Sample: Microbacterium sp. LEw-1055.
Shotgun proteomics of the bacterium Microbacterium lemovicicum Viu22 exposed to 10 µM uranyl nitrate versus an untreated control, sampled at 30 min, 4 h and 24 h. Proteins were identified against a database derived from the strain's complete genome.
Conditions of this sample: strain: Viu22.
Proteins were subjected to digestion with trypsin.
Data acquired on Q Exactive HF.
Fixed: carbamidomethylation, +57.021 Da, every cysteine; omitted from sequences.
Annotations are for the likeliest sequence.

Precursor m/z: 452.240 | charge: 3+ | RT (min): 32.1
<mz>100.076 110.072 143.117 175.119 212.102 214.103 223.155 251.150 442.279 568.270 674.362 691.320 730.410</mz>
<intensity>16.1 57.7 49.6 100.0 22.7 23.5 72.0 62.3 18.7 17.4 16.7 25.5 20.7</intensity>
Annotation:
* 175.12 = y1 +R
* 674.36 = y6
* 251.15 = b2 +HI
* 568.27 = b5 +TES
* 223.16 = a2
* 110.07 = immonium H
Sequence: HITESINGSLQR
Reliability: high, 90%
Mods: none; Molecular formula: C56H95N19O20; Calculated mass: 1353.7001 Da; Intensity explained: 65%; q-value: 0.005; Measured neutral mass: 1353.698 Da; Order not fixed by the main ion series: H1-I2, T3-S5, N7-Q11